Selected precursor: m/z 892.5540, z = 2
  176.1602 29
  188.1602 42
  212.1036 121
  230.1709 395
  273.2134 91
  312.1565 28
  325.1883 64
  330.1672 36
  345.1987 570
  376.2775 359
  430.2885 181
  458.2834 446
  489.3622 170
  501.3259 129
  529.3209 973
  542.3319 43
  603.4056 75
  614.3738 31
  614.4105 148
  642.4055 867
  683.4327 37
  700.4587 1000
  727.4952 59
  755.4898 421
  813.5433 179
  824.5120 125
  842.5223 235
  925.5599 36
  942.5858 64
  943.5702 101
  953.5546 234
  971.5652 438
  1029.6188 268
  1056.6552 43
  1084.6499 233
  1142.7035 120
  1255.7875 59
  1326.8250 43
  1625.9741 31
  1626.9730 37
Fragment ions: internal-PN (212.10), whole tag (230.17), internal-ISE-H2O (312.16), internal-LPN (325.19), internal-ISE (330.17), b1 (345.20), y1 (376.28), a2 (430.29), b2 (458.28), y2 (489.36), a3 (501.33), b3 (529.32), y3 (603.41), a4 (614.41), b4 (642.41), y4-NH3 (683.43), y4 (700.46), a5 (727.50), b5 (755.49), y5 (813.54), b6-H2O (824.51), b6 (842.52), y6-NH3 (925.56), y6 (942.59), a7 (943.57), b7-H2O (953.55), b7 (971.57), y7 (1029.62), a8 (1056.66), b8 (1084.65), y8 (1142.70), y9 (1255.79), y10 (1326.83)
Best candidate: [+229.1629]-DLALISELPNIK[+229.1629]
How sure: 99%
Chemical formula: C76[13C]8H144N16[15N]2O23
Bond coverage: 11 of 11
Measured neutral mass: 1783.093 Da
Residues the ladder does not order: none

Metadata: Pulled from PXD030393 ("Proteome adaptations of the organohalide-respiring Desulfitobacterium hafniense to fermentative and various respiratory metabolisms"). The sample analysed here came from Desulfitobacterium hafniense DCB-2. Sample conditions: strain: DCB-2; material: cells; extract: OFF-Gel peptide fraction; fraction: 01. The enzyme used for digestion was trypsin. How were the spectra acquired? On Orbitrap Fusion Lumos, using HCD.